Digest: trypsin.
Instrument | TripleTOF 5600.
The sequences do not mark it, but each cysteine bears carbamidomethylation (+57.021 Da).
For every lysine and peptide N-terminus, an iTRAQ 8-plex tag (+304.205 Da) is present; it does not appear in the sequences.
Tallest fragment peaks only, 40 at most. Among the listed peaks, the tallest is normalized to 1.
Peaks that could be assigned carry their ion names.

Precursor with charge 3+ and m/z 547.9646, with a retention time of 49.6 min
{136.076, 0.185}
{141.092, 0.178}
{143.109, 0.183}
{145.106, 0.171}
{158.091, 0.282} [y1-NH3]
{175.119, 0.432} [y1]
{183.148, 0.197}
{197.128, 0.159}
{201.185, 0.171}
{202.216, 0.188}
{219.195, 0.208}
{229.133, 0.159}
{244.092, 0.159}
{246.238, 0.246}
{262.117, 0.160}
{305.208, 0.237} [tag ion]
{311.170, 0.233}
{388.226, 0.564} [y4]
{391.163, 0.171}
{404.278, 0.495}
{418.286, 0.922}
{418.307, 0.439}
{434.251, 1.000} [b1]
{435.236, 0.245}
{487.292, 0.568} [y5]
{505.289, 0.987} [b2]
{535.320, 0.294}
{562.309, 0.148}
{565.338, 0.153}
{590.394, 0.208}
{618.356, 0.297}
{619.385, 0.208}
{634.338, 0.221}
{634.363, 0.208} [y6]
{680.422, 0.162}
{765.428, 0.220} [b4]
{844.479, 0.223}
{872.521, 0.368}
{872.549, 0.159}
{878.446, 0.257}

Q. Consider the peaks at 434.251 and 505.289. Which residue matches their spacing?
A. The spacing comes out at 71.038. That corresponds to alanine (A), residue mass 71.037.

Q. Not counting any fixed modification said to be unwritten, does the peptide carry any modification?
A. No reportable modification.

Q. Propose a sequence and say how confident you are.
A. EALFNEFVAAAR
Confidence: 99%

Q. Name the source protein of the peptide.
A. Transcription elongation regulator 1 (TCERG1, A0ABI7YSV4), residues 766 to 777.